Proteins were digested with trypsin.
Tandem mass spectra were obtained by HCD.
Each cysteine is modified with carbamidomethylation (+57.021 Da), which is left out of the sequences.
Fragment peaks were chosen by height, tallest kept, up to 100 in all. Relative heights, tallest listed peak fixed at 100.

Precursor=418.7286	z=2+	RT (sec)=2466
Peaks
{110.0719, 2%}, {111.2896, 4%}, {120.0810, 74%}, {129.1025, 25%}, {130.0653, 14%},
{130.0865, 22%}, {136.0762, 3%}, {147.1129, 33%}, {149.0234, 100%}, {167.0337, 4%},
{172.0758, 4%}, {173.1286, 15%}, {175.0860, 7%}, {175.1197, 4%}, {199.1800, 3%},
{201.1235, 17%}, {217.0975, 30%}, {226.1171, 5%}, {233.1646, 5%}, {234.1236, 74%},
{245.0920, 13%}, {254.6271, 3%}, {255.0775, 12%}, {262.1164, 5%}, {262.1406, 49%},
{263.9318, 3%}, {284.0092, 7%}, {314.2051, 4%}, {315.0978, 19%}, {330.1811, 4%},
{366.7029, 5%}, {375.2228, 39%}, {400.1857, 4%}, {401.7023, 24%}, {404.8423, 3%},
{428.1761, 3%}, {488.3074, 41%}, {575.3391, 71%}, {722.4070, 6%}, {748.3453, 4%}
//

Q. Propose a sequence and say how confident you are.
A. NFSLLDK
Probability: 99%

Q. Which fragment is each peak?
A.
120.0810: immonium F
129.1025: y1-18
130.0865: y1-17
147.1129: y1
173.1286: int(SL-28)
201.1235: int(SL)
234.1236: a2
245.0920: b2-17
262.1164: b2
262.1406: y2
314.2051: int(SLL)
375.2228: y3
488.3074: y4
575.3391: y5
722.4070: y6

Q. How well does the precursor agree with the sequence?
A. Theoretical m/z = 418.7293, thus error = -1.6 ppm.

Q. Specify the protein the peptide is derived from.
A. Putative histone-lysine N-methyltransferase PRDM6 (PRDM6, Q9NQX0), residues 429 to 435.